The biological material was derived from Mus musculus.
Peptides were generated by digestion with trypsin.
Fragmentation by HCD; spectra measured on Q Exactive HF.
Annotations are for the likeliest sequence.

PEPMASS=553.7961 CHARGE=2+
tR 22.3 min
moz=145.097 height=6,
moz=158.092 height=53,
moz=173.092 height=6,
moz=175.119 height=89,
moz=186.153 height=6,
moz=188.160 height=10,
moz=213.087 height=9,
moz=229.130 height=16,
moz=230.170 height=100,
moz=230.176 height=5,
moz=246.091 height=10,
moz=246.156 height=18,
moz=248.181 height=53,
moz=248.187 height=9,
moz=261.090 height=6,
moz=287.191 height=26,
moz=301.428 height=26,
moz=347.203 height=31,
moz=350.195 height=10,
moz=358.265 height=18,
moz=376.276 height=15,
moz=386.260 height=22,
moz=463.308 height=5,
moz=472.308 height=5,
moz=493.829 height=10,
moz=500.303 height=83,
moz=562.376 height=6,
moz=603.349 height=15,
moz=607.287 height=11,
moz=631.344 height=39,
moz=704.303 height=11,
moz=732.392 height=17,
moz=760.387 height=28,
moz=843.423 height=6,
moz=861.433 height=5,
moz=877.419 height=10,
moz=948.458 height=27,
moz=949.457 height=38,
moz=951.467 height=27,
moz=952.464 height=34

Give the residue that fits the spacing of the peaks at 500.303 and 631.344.
Peak-to-peak difference 131.041; matches methionine (M), residue mass 131.040.

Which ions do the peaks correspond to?
175.119 y1 | 246.156 y2 | 347.203 y3 | 607.287 y5 | 287.191 b1 | 386.260 b2 | 500.303 b3 | 631.344 b4 | 760.387 b5 | 861.433 b6 | 158.092 y1-NH3 | 229.130 y2-NH3 | 704.303 y6-NH3 | 843.423 b6-H2O | 358.265 a2 | 472.308 a3 | 603.349 a4 | 732.392 a5 | 145.097 internal TA-CO | 173.092 internal TA | 246.091 internal NM | 261.090 internal ME | 230.170 intact tag

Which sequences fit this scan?
(+229.16)-GVNMETAR, probability 99%

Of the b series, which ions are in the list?
b1, b2, b3, b4, b5 and b6.

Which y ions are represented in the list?
y1, y2, y3 and y5.

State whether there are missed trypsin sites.
None.

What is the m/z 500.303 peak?
m/z 500.303, ion b3, the first 3 residues (GVN), charge 1+.